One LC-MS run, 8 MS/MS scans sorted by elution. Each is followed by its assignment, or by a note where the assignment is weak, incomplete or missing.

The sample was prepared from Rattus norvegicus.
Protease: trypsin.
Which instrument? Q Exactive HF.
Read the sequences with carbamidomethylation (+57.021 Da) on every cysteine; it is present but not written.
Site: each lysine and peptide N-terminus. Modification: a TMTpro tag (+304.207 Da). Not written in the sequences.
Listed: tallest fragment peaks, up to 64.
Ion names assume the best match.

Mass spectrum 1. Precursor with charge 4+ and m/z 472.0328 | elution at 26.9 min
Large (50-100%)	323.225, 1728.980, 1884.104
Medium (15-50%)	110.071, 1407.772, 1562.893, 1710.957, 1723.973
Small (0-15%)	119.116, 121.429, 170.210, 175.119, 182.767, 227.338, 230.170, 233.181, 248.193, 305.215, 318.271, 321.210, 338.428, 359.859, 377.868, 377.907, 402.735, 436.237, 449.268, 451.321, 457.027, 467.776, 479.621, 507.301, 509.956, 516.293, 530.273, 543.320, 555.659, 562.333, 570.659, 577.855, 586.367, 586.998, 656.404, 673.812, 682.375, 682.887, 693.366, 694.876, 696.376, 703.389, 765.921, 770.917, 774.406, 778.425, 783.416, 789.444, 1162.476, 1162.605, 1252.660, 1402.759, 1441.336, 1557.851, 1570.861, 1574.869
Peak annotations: none
Proposed sequence: unidentified
Measured neutral mass: 1884.102 Da

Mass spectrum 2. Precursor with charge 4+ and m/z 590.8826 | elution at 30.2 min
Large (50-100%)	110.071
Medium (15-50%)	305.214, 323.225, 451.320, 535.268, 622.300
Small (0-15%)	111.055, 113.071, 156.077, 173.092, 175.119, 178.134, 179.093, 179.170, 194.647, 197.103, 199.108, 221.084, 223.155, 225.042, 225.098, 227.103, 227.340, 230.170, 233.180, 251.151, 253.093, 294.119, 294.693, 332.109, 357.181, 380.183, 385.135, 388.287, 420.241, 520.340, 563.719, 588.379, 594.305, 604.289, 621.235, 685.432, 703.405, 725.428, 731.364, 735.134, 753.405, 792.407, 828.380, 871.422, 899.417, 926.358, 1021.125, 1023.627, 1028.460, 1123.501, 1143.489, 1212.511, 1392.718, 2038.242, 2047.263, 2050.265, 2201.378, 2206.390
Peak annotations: none
Proposed sequence: no confident match
Measured neutral mass: 2359.501 Da

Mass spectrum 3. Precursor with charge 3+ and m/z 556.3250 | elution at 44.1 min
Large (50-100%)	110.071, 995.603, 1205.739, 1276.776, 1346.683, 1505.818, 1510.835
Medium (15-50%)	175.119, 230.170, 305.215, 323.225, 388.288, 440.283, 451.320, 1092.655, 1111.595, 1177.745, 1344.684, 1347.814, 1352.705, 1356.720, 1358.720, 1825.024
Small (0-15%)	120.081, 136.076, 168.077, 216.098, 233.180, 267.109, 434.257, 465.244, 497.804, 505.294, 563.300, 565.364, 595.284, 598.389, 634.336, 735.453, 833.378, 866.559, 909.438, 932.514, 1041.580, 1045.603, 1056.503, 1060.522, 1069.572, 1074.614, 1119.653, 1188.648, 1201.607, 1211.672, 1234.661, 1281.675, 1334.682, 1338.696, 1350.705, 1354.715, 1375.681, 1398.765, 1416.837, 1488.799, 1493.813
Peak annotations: [(995.60, "b3"), (1205.74, "b5"), (1276.78, "b6"), (1177.75, "a5"), (305.22, "whole tag"), (1092.66, "b4"), (175.12, "y1"), (434.26, "b1"), (563.30, "b2")]
Proposed sequence: EEKPLAESR
Confidence in the match: low
Runners-up: none found
Measured neutral mass: 1665.953 Da

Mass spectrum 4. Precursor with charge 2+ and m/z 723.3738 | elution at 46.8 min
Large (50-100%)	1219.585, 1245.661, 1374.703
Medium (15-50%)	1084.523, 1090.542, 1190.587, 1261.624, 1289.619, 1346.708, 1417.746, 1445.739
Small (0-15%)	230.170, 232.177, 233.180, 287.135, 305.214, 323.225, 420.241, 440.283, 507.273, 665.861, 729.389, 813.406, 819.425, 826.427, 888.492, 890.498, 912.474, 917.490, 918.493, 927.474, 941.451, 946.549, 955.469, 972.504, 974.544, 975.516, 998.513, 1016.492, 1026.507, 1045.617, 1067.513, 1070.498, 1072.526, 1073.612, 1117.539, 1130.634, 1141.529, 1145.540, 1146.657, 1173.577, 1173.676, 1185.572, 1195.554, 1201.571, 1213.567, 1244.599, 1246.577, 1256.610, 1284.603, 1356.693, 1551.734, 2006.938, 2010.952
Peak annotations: none
Proposed sequence: unidentified
Measured neutral mass: 1444.733 Da

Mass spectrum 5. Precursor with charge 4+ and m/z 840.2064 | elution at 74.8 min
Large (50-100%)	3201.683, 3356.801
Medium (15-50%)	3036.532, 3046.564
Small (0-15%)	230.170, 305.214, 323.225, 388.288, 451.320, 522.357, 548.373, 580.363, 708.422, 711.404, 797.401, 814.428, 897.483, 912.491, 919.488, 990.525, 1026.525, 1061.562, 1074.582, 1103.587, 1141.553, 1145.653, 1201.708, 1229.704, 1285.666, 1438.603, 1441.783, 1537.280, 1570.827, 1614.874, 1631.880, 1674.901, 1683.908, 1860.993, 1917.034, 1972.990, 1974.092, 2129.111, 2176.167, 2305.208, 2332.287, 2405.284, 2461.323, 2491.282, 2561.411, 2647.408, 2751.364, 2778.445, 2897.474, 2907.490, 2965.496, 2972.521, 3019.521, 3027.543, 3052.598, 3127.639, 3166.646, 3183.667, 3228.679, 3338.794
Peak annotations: none
Proposed sequence: unidentified
Measured neutral mass: 3356.796 Da

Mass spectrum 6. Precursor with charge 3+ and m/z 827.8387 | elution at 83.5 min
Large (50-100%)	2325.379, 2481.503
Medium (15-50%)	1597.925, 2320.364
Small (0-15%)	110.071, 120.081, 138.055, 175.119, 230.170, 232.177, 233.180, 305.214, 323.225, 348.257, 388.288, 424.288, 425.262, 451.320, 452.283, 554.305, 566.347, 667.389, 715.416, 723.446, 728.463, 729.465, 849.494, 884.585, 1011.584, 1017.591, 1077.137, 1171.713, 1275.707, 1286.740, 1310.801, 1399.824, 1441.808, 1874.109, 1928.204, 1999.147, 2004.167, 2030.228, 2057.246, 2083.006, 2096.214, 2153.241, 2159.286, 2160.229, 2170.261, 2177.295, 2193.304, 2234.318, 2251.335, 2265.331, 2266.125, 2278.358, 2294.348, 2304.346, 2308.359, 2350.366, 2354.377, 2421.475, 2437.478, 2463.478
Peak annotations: none
Proposed sequence: no reliable match
Measured neutral mass: 2480.494 Da

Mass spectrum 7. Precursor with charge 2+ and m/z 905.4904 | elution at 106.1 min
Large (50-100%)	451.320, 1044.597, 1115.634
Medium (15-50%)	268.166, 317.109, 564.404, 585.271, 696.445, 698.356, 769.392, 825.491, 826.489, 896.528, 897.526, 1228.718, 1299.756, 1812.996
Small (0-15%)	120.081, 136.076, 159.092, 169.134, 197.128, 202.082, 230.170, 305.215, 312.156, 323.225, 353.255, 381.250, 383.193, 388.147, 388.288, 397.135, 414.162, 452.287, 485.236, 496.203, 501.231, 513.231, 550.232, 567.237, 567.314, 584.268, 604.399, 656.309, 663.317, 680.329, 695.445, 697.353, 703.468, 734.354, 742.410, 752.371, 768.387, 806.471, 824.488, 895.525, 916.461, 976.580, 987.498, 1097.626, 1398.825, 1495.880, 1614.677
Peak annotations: none
Proposed sequence: no peptide assigned
Measured neutral mass: 1808.966 Da

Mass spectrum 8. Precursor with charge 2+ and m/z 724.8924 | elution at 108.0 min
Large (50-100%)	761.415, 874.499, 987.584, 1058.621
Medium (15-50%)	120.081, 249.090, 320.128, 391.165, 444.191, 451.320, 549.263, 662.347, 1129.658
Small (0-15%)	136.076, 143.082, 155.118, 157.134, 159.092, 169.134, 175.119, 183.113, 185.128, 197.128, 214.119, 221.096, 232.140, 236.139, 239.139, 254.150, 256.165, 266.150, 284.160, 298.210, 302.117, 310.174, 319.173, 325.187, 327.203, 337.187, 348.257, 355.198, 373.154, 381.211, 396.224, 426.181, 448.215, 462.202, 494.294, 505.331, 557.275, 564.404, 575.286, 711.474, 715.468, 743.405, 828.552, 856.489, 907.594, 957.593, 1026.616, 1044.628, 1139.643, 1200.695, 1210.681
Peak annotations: none
Proposed sequence: no peptide assigned
Measured neutral mass: 1447.770 Da